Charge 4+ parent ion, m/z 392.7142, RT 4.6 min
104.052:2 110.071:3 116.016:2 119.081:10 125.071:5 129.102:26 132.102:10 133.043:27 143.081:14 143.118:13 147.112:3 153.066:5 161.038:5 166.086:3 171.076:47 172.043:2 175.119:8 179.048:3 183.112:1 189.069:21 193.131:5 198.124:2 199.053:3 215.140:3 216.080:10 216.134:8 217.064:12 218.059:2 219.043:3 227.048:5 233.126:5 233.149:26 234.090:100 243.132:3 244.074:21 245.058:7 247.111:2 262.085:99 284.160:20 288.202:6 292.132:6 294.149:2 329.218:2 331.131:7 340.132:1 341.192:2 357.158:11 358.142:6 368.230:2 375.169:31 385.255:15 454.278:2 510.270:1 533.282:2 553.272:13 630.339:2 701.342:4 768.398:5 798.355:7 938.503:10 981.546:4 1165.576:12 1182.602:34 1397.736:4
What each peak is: 175.119 (y1 +R); 288.202 (y2 +I); 385.255 (y3 +P); 193.131 (y3^2); 630.339 (y5 +MN); 1182.602 (y10); 1397.736 (y12 +SK); 938.503 (b9); 368.230 (b4-18); 1165.576 (b11-18); 143.118 (a2); 104.052 (imm(M))
Candidates: {"AVSKPSRPDMNPIR": "probable"}
Chemical formula: C66H114N22O20S
Precursor mass error: -1.5 ppm
Explained intensity: 15%
Cleavages seen: 6 of 13
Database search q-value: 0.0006

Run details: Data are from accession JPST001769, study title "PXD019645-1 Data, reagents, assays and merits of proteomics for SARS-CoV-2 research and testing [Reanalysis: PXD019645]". Proteins were cut into peptides with trypsin. The measurements were made on Orbitrap Fusion Lumos.